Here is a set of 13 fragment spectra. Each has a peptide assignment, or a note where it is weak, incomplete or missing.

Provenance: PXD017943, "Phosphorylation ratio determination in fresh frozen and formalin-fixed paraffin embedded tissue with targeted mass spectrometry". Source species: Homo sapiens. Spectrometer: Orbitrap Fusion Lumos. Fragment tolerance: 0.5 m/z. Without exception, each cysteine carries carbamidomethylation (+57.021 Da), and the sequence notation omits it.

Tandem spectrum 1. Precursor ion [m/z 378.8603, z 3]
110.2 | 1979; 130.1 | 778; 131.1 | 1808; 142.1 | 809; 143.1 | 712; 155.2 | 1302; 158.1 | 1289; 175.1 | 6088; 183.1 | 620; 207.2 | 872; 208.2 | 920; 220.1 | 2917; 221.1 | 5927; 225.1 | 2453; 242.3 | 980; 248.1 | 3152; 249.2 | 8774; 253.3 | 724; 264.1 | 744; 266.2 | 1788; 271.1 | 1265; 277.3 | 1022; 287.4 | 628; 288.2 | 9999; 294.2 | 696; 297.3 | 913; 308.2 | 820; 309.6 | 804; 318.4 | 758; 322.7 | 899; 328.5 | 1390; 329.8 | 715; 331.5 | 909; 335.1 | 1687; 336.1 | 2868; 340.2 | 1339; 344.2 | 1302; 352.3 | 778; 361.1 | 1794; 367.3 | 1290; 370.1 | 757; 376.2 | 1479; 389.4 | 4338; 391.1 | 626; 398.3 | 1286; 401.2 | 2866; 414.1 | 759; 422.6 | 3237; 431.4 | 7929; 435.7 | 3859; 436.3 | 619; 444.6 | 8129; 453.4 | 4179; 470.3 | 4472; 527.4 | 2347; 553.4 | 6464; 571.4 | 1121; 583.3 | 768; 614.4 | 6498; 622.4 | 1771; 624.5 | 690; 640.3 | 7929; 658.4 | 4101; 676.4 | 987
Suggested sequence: LQHSTS[Phospho]ILR (60%); or LQHST[Phospho]SILR (30%); or LQHS[Phospho]TSILR (10%)
The peaks do not settle the modification site.
From protein: IQ motif and SEC7 domain-containing protein 1 (IQSEC1, Q6DN90)
Species: Homo sapiens
Annotated peaks for the first candidate: 175.1 (y1) | 288.2 (y2) | 401.2 (y3) | 335.1 (y5²⁺) | 242.3 (b2) | 158.1 (y1-NH3) | 271.1 (y2-NH3) | 329.8 (y6-H3PO4²⁺) | 398.3 (y7-H3PO4²⁺) | 361.1 (b3-H2O) | 110.2 (imm(H))

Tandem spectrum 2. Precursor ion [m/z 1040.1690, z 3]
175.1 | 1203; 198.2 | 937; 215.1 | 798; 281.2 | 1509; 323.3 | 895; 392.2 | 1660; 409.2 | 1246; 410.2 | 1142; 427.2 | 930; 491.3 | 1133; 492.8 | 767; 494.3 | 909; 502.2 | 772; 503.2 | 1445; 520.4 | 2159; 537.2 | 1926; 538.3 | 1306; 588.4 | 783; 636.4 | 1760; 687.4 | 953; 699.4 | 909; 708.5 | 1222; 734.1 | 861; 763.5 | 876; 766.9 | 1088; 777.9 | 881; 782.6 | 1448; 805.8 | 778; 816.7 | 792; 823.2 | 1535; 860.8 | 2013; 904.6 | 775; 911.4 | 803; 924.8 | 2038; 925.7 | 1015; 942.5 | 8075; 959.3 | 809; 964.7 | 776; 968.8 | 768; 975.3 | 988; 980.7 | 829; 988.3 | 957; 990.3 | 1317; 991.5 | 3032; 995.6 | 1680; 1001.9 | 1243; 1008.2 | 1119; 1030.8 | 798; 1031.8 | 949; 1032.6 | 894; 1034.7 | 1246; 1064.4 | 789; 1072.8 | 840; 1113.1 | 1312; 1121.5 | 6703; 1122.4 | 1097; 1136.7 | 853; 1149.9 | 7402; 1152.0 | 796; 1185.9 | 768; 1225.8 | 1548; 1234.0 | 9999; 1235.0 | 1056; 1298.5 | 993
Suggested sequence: QTS[Phospho]QQPAGPPAQQRPPPQGGPPQPGPGPQR (50%); or QT[Phospho]SQQPAGPPAQQRPPPQGGPPQPGPGPQR (45%)
The peaks do not settle the modification site.
From protein: Synapsin-1 (SYN1, P17600)
Species: Homo sapiens
Annotated peaks for the first candidate: 175.1 (y1) | 708.5 (y7) | 1030.8 (y10) | 734.1 (y15²⁺) | 782.6 (y16²⁺) | 860.8 (y17²⁺) | 924.8 (y18²⁺) | 1072.8 (y21²⁺) | 1121.5 (y22²⁺) | 1149.9 (y23²⁺) | 766.9 (y23³⁺) | 975.3 (b9) | 427.2 (b4-H3PO4) | 777.9 (b15-H3PO4²⁺) | 988.3 (b18²⁺ or y19²⁺) | 1234.0 (y25²⁺ or b25-H3PO4²⁺)

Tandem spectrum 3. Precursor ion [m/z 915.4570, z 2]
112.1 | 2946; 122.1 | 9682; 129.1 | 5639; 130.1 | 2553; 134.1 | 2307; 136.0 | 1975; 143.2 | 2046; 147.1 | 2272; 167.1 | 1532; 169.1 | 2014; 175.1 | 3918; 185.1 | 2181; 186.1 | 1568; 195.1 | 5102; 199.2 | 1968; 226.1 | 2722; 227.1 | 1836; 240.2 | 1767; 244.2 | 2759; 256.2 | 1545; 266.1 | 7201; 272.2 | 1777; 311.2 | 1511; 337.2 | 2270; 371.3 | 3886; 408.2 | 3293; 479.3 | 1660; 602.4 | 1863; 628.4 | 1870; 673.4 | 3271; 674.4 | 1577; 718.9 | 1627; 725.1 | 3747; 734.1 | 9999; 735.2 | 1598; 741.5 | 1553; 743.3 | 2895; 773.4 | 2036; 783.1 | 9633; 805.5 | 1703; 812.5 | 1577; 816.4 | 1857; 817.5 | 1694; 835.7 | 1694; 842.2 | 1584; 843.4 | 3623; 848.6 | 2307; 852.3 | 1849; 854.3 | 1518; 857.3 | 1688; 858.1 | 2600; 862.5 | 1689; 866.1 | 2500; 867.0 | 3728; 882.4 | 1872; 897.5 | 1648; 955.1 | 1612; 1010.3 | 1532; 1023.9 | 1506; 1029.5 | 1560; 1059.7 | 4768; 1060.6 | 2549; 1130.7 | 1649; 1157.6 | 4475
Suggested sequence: GHAPPAAAPGPAPLSS[Phospho]PVR (90%); or GHAPPAAAPGPAPLS[Phospho]SPVR (10%)
The peaks do not settle the modification site.
Cleavages seen: 6 of 18
From protein: Transmembrane protein 163 (TMEM163, Q8TC26)
Species: Homo sapiens
Annotated peaks for the first candidate: 175.1 (y1) | 371.3 (y3) | 1157.6 (y11) | 783.1 (y16²⁺) | 195.1 (b2) | 266.1 (b3) | 602.4 (b7) | 673.4 (b8) | 256.2 (y2-H2O) | 1059.7 (y11-H3PO4) | 1130.7 (y12-H3PO4) | 734.1 (y16-H3PO4²⁺) | 167.1 (a2) | 674.4 (b8 isotope)

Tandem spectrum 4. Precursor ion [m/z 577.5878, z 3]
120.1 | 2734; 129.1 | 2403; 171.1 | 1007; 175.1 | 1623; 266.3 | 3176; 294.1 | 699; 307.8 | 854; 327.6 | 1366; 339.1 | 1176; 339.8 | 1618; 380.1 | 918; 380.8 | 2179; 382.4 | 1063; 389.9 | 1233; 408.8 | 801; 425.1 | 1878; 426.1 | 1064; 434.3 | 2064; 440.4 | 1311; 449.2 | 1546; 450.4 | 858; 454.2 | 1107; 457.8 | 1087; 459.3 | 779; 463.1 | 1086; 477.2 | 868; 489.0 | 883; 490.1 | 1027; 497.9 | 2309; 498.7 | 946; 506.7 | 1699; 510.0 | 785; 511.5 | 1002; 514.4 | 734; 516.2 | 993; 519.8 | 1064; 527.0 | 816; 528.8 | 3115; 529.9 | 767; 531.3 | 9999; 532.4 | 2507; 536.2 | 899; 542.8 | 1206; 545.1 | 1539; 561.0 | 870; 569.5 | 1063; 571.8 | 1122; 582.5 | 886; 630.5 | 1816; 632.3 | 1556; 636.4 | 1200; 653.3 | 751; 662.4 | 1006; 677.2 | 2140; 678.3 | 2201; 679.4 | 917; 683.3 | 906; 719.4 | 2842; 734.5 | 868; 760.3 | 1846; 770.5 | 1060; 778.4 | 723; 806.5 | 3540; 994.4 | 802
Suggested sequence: RHSS[Phospho]ETFSSTPSATR (50%); or RHS[Phospho]SETFSSTPSATR (45%)
The peaks do not settle the modification site.
From protein: Insulin receptor substrate 1 (IRS1, P35568)
Species: Homo sapiens
Annotated peaks for the first candidate: 175.1 (y1) | 434.3 (y4) | 531.3 (y5) | 632.3 (y6) | 806.5 (y8) | 477.2 (y9²⁺) | 294.1 (b2) | 677.2 (b5) | 778.4 (b6) | 389.9 (b6²⁺) | 463.1 (b7²⁺) | 506.7 (b8²⁺) | 514.4 (y5-NH3) | 760.3 (b6-H2O) | 454.2 (b7-H2O²⁺) | 457.8 (b8-H3PO4²⁺) | 129.1 (a1) | 266.3 (y5²⁺ or a2) | 719.4 (y7 or y13²⁺) | 545.1 (prec-H3PO4³⁺) | 571.8 (prec-H2O³⁺) | 120.1 (imm(F)) | 532.4 (y5 isotope)

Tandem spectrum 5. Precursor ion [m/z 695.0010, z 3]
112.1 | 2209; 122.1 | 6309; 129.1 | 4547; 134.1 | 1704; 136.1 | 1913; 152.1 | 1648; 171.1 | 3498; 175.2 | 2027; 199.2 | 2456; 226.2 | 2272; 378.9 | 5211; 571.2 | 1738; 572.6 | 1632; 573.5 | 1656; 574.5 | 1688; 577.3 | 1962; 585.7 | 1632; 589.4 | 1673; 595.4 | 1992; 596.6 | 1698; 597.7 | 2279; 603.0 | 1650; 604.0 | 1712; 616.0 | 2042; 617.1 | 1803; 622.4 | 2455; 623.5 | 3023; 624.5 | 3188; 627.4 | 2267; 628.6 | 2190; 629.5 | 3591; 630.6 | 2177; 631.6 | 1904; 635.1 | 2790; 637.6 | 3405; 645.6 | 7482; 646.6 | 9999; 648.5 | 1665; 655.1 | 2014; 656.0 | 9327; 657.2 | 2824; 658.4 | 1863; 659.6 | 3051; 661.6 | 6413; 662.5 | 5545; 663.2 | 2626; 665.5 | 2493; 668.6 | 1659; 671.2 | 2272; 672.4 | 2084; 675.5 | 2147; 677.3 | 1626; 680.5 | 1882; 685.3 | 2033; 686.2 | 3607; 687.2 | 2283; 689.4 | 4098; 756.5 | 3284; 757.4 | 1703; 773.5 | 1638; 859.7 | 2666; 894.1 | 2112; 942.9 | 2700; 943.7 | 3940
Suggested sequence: not identified

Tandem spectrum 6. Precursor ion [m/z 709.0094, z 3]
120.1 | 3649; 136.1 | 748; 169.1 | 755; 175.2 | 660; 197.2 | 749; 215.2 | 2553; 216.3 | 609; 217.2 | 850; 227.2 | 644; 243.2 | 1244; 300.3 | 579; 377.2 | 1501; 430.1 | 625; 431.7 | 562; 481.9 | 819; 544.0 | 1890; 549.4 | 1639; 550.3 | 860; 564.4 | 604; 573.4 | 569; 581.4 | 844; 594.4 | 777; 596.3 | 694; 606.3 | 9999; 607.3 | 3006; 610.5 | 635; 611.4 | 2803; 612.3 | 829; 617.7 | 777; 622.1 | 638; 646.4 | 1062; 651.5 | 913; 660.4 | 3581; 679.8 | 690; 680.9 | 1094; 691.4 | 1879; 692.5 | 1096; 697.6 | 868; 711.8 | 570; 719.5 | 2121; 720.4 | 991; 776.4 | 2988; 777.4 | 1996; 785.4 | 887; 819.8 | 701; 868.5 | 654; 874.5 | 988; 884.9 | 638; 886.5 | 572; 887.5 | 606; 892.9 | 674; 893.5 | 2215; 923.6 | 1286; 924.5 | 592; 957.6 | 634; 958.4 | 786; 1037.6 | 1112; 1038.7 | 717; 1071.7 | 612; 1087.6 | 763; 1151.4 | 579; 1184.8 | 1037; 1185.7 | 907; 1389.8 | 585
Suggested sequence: no reliable match

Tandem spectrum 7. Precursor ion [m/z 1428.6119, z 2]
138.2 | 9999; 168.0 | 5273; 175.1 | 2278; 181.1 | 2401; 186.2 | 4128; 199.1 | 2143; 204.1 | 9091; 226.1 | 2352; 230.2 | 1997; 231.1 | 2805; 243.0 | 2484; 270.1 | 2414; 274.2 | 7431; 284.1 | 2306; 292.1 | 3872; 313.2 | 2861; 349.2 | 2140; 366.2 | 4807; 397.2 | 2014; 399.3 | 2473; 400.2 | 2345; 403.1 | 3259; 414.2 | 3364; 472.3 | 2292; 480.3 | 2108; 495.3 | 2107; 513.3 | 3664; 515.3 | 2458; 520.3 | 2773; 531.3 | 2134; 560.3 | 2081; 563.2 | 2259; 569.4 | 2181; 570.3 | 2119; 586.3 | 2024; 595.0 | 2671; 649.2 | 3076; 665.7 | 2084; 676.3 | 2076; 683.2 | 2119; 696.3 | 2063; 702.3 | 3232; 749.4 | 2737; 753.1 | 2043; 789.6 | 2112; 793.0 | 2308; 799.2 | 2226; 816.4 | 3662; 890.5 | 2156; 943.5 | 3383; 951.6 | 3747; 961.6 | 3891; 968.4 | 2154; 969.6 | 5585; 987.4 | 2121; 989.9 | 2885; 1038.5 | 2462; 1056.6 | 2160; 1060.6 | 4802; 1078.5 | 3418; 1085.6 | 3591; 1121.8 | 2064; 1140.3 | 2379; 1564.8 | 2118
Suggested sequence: no confident match

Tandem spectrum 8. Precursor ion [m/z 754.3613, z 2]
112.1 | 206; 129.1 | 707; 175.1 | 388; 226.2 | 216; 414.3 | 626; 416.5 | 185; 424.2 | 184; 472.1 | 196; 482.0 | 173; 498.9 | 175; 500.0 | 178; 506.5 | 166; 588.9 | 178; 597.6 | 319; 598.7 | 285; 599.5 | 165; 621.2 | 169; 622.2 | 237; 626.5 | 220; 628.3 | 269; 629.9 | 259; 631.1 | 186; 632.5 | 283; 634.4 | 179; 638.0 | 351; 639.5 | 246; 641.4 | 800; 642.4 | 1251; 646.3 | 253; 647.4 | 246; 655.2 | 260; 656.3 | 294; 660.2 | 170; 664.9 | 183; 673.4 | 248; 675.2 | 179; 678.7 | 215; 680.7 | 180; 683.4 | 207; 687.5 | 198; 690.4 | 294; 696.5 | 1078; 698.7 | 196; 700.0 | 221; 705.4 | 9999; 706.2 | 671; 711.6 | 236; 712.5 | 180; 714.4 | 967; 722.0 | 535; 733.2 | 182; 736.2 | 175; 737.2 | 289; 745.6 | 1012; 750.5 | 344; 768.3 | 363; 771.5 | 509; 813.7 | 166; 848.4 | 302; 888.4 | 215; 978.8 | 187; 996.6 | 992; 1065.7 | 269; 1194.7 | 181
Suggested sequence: QSPISTPTSPGS[Phospho]LR (45%); or QSPISTPTS[Phospho]PGSLR (40%); or QSPIST[Phospho]PTSPGSLR (5%)
The peaks do not settle the modification site.
From protein: Neuronal migration protein doublecortin (DCX, O43602)
Species: Homo sapiens
Annotated peaks for the first candidate: 175.1 (y1) | 696.5 (y6) | 690.4 (y13²⁺) | 711.6 (b7) | 996.6 (b10) | 414.3 (y4-H3PO4) | 1065.7 (y10-NH3) | 1194.7 (y12-H3PO4) | 641.4 (y13-H3PO4²⁺) | 683.4 (a7) | 705.4 (prec-H3PO4²⁺) | 745.6 (prec-H2O²⁺)

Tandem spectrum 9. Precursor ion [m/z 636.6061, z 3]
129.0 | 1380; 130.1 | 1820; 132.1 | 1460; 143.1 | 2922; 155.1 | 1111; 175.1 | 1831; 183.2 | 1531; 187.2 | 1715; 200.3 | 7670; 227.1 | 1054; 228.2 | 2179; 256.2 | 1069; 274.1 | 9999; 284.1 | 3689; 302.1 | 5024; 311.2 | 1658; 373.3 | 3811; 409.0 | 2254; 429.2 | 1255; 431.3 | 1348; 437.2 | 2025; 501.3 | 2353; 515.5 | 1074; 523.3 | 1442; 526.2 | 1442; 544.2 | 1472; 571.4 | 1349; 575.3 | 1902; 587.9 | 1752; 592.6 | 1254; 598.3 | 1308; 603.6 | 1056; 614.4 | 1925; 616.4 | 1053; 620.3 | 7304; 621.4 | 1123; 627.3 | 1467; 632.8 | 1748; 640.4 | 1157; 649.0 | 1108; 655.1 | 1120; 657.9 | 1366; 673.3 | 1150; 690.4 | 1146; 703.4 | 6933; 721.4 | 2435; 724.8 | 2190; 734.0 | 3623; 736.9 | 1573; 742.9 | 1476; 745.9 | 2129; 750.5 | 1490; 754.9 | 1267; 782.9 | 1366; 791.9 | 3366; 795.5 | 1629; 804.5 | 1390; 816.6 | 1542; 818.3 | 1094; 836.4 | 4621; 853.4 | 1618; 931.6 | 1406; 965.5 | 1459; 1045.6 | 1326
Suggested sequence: NLTS[Phospho]SS[Phospho]LNDISDKPEK (40%); or NLT[Phospho]SSS[Phospho]LNDISDKPEK (30%); or NLTS[Phospho]S[Phospho]SLNDISDKPEK (10%); or NLTSS[Phospho]S[Phospho]LNDISDKPEK (5%)
The peaks do not settle the modification site.
From protein: Electrogenic sodium bicarbonate cotransporter 1 (SLC4A4, Q9Y6R1)
Species: Homo sapiens
Annotated peaks for the first candidate: 373.3 (y3) | 187.2 (y3²⁺) | 501.3 (y4) | 616.4 (y5) | 703.4 (y6) | 816.6 (y7) | 409.0 (y7²⁺) | 931.6 (y8) | 1045.6 (y9) | 523.3 (y9²⁺) | 228.2 (b2) | 614.4 (y11-H3PO4²⁺) | 657.9 (y12-H3PO4²⁺) | 791.9 (y14-H3PO4²⁺) | 200.3 (a2) | 311.2 (b3-H2O or y8³⁺)

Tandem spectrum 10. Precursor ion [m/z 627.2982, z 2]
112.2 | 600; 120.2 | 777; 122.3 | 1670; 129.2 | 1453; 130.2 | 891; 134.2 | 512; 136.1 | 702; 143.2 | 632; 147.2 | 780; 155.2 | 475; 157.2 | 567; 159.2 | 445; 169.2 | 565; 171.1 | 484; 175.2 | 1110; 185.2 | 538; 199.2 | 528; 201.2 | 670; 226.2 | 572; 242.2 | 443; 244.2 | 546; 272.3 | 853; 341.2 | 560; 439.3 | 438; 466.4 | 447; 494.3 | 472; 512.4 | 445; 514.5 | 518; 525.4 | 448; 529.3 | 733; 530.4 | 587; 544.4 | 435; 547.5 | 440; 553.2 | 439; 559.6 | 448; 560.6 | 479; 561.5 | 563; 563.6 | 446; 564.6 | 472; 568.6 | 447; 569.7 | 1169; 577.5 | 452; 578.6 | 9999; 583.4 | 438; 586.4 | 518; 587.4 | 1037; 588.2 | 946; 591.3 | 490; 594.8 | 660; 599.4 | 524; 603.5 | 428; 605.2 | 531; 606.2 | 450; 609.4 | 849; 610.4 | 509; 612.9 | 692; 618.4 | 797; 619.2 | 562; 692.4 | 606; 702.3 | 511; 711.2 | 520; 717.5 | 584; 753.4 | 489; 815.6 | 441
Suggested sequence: SSPASKDT[Phospho]RPK (30%); or SSPAS[Phospho]KDTRPK (25%); or SS[Phospho]PASKDTRPK (15%); or RDS[Phospho]IVAELDR (5%); or another sequence or form (25%)
Annotated peaks for the first candidate: 175.2 (b2) | 272.3 (b3) | 129.2 (y1-H2O) | 157.2 (b2-H2O) | 578.6 (prec-H3PO4²⁺)

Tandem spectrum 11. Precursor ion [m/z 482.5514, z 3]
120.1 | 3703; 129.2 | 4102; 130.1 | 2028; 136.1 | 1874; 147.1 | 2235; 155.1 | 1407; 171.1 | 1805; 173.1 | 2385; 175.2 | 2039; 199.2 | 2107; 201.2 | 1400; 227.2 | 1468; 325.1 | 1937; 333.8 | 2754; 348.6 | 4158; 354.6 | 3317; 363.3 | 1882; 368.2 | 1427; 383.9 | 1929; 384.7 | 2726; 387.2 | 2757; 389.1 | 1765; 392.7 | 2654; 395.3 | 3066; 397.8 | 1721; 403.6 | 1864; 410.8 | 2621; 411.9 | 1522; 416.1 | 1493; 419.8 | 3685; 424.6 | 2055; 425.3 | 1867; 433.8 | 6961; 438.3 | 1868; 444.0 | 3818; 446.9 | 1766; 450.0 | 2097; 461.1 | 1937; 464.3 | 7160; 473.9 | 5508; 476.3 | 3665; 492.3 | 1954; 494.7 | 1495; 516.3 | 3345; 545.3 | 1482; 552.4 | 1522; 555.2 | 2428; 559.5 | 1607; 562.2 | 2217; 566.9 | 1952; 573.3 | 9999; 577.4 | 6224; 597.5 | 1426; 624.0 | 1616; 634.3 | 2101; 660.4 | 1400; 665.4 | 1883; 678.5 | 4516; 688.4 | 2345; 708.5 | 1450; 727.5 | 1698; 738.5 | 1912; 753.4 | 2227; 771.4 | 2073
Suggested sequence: RTEEGPTLS[Phospho]YGR (99%)
Cleavages seen: 7 of 11
From protein: Matrin-3 (MATR3, P43243)
Species: Homo sapiens
Annotated peaks: 175.2 (y1) | 395.3 (y3) | 562.2 (y4) | 387.2 (b3) | 516.3 (b4) | 573.3 (b5) | 771.4 (b7) | 464.3 (y4-H3PO4) | 577.4 (y5-H3PO4) | 555.2 (b5-H2O) | 129.2 (a1) | 450.0 (prec-H3PO4³⁺) | 136.1 (imm(Y))

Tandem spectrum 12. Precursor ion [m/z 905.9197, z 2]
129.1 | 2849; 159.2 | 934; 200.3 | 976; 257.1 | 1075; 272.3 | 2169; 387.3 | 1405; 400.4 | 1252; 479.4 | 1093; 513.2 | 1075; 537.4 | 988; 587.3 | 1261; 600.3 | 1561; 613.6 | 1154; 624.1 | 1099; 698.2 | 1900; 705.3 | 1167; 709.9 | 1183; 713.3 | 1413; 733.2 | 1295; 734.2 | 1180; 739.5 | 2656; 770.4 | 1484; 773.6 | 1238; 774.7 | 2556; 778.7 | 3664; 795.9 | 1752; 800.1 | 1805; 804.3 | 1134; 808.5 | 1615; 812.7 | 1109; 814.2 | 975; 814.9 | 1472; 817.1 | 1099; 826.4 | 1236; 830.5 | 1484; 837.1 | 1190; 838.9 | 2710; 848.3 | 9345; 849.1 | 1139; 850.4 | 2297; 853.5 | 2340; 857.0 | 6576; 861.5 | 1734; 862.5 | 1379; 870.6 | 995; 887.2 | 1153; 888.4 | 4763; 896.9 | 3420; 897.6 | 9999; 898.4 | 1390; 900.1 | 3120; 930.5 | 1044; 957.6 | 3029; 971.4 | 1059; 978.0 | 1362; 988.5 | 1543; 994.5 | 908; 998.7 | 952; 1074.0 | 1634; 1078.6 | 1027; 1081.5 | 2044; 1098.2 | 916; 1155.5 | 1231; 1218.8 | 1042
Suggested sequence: QQSSSS[Phospho]KGDSPELKPR (35%); or QQSS[Phospho]SSKGDSPELKPR (25%); or QQSSS[Phospho]SKGDSPELKPR (20%); or QQSSSSKGDS[Phospho]PELKPR (10%)
The peaks do not settle the modification site.
From protein: Disabled homolog 2-interacting protein (DAB2IP, Q5VWQ8)
Species: Homo sapiens
Annotated peaks for the first candidate: 272.3 (y2) | 400.4 (y3) | 513.2 (y4) | 739.5 (y6) | 826.4 (y7) | 998.7 (y9) | 257.1 (b2) | 808.5 (y7-H2O) | 587.3 (b6-H3PO4) | 857.0 (prec-H3PO4²⁺) | 896.9 (prec-H2O²⁺)

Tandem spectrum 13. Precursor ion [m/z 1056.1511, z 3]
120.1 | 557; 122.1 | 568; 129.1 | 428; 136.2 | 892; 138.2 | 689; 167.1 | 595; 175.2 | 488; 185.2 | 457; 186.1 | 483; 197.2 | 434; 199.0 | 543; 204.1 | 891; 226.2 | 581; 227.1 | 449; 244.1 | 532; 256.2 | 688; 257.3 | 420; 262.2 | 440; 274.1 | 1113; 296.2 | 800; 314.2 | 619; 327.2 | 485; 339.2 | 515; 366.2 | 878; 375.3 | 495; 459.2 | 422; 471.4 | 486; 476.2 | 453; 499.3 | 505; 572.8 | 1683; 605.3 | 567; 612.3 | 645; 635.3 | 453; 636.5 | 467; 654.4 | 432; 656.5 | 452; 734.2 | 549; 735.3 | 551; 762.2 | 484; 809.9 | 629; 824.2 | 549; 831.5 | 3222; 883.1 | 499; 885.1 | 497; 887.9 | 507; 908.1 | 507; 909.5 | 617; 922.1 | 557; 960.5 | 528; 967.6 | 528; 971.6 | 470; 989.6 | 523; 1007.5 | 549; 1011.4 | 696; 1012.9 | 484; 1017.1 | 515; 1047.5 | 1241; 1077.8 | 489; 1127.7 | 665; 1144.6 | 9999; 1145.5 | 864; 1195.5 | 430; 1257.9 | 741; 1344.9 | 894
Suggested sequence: ATTPQLT[Phospho]DVSEDLDQQSLPSEPEETLSR (90%); or ATTPQLTDVS[Phospho]EDLDQQSLPSEPEETLSR (5%)
The peaks do not settle the modification site.
Cleavages seen: 15 of 27
From protein: Reticulophagy regulator 2 (RETREG2, Q8NC44)
Species: Homo sapiens
Annotated peaks for the first candidate: 175.2 (y1) | 262.2 (y2) | 375.3 (y3) | 476.2 (y4) | 605.3 (y5) | 831.5 (y7) | 960.5 (y8) | 1047.5 (y9) | 1144.6 (y10) | 572.8 (y10²⁺) | 1257.9 (y11) | 1344.9 (y12) | 274.1 (b3) | 499.3 (b5) | 612.3 (b6) | 1007.5 (b9) | 244.1 (y2-H2O) | 256.2 (b3-H2O) | 909.5 (b9-H3PO4) | 1145.5 (y10 isotope)